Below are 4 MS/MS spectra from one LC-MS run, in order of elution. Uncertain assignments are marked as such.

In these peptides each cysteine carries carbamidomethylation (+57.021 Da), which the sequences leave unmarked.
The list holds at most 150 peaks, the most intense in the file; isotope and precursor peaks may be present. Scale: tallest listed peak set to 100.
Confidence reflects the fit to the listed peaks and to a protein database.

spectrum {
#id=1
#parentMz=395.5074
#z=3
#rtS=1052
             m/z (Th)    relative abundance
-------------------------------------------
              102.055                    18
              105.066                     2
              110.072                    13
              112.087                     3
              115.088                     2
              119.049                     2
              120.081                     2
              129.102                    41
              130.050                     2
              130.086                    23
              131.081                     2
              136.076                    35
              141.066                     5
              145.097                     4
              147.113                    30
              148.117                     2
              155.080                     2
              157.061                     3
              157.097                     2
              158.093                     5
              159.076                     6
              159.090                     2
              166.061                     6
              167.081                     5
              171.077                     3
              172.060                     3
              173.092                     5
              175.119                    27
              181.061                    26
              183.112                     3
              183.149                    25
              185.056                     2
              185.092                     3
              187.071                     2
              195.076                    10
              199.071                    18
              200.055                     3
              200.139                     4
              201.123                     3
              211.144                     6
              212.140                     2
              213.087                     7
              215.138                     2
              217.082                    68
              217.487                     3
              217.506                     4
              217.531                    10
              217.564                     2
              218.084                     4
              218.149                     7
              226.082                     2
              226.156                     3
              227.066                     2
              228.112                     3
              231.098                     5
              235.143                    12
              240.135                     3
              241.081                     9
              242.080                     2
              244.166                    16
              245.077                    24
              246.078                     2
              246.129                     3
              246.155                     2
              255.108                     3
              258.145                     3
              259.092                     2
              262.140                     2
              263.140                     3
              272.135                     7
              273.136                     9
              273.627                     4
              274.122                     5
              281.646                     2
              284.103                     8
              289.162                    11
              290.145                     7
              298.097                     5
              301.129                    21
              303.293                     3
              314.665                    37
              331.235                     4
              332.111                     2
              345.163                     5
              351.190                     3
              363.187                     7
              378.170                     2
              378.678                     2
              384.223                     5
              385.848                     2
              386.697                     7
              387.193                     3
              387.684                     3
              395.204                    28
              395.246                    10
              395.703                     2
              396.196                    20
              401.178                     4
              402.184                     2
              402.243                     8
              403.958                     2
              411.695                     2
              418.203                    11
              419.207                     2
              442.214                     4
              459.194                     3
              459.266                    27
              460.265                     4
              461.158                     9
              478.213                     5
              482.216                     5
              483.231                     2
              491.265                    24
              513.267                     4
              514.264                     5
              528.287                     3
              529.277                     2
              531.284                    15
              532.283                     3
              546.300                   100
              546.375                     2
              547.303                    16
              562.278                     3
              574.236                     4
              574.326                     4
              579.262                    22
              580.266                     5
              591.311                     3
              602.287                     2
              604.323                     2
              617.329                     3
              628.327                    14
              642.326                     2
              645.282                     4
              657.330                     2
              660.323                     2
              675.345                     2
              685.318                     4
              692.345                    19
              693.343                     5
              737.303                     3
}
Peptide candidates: no confident match

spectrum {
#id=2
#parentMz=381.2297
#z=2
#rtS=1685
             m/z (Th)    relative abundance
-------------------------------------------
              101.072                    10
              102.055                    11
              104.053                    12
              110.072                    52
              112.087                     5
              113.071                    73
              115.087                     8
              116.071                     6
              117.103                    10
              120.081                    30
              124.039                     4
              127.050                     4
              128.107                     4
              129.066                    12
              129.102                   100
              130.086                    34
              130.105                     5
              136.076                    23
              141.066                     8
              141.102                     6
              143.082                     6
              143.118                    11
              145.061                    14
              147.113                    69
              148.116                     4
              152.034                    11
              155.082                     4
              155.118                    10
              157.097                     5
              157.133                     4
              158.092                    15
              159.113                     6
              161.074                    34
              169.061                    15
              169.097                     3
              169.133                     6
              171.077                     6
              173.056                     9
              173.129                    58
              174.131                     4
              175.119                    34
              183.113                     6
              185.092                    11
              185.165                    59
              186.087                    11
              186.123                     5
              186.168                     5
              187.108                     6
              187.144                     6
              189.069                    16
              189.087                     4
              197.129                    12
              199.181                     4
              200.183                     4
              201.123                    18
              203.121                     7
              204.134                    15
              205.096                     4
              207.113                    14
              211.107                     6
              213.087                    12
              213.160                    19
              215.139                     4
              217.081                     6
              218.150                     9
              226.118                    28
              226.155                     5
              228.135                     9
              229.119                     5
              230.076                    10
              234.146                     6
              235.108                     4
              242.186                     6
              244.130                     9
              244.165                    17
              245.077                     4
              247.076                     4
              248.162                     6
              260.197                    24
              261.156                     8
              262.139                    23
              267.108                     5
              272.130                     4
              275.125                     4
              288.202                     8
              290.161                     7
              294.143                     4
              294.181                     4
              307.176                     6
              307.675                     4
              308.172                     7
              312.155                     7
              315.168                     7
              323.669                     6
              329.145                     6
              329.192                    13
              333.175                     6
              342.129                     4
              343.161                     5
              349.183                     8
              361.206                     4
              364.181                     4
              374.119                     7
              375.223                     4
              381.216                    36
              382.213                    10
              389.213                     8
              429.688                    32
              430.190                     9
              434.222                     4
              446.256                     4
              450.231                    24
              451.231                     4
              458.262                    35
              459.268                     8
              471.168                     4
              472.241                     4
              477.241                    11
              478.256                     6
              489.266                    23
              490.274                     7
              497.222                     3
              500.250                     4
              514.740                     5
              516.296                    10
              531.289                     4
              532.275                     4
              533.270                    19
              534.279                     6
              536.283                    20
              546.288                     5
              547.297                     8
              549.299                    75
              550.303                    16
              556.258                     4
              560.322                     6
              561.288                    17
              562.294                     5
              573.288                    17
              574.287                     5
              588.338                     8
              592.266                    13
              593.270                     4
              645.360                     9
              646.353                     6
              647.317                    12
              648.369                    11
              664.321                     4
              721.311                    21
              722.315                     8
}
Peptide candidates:
- LVVTSSR (confidence 80%)
- anything else (confidence 20%)
Annotation:
175.12 → y1
349.18 → y3
450.23 → y4
549.30 → y5
648.37 → y6
213.16 → b2
158.09 → y1-17
531.29 → y5-18
532.28 → y5-17
185.17 → a2
112.09 → immonium R-17
186.17 → a2 iso1
451.23 → y4 iso1
Looks chimeric with: LGIHEDSTNR [z=3] - y4 477.24, b5 550.30, y5 592.27, y6 721.31

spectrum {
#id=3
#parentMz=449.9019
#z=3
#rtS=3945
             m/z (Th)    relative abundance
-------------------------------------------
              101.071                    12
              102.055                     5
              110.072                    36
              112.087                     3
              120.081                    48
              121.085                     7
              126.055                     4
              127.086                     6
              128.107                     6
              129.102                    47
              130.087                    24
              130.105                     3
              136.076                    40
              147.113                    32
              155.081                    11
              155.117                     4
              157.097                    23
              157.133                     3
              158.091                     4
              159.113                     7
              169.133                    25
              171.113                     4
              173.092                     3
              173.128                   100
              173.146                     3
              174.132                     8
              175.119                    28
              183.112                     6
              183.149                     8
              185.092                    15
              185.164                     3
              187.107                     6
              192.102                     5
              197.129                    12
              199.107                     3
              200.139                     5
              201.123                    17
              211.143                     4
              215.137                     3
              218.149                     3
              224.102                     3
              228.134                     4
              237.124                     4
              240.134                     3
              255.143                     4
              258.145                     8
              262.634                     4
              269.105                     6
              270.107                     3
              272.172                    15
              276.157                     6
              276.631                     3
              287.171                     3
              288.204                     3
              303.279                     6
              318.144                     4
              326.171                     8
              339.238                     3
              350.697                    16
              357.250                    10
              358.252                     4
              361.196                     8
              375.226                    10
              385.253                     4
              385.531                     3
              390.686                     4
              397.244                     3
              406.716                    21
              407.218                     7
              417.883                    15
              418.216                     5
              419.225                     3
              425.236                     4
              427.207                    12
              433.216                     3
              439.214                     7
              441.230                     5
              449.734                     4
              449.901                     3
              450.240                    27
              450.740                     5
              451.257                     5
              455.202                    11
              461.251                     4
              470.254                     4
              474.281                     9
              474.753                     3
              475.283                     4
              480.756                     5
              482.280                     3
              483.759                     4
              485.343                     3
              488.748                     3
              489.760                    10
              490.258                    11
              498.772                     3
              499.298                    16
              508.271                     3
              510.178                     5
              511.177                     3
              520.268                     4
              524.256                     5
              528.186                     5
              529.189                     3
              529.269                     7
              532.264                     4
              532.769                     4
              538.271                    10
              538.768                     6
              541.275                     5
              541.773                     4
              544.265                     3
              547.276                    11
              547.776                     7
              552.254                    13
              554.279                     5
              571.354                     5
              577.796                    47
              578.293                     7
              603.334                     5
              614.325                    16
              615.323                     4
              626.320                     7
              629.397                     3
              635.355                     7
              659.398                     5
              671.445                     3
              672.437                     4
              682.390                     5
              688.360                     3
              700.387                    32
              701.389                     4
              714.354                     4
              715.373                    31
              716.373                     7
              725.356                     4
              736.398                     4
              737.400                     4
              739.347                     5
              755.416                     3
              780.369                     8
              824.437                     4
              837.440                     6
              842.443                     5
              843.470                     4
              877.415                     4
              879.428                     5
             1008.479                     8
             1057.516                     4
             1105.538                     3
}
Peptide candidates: unknown

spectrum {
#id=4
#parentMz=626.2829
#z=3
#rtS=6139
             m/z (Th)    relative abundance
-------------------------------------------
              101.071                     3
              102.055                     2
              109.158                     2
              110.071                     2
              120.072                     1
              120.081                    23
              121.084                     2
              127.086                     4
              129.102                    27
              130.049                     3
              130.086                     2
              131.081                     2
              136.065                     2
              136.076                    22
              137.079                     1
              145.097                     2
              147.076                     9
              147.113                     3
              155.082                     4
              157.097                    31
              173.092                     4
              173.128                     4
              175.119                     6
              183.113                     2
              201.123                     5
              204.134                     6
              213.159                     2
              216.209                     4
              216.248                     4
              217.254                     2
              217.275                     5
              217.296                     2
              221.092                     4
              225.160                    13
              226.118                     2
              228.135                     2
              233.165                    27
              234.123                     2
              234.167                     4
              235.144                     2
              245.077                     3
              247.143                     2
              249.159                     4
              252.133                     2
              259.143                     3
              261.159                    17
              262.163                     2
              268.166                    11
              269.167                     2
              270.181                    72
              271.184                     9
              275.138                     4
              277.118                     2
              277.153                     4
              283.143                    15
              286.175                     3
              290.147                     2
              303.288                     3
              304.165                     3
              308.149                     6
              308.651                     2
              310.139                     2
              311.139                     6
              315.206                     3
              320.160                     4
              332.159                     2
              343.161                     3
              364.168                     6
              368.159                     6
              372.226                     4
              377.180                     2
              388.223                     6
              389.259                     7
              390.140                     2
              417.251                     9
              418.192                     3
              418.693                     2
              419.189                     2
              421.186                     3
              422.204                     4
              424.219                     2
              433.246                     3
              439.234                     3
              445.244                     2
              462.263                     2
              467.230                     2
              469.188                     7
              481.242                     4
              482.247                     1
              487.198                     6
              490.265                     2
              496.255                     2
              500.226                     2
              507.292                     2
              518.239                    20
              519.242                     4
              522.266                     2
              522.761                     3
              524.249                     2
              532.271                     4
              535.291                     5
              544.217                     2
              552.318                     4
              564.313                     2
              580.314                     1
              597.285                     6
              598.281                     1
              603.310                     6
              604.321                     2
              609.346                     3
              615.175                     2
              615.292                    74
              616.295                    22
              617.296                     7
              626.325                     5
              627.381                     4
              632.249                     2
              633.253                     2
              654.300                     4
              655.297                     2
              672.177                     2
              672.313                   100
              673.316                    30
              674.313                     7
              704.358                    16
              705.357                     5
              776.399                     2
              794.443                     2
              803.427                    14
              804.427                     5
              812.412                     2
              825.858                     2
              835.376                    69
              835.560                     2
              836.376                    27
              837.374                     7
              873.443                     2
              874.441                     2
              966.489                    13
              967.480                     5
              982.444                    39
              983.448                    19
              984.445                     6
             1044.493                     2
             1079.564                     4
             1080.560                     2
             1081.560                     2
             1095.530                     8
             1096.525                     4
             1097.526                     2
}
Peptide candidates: no peptide assigned
Seems to contain ions of: ATLYVTAIEDR [z=2] - b2 173.09, y1 175.12, b3 286.18, y2 290.15, y3 419.19, y4 532.27, y5 603.31, y6 704.36, y7 803.43, y8 966.49

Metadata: Sample species: Homo sapiens. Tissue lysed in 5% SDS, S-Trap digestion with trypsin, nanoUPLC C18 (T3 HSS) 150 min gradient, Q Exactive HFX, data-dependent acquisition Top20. Conditions of this sample: material: brain tissue; clinical group: idiopathic Parkinson's disease. Proteolysis: trypsin. Fragmentation technique: HCD.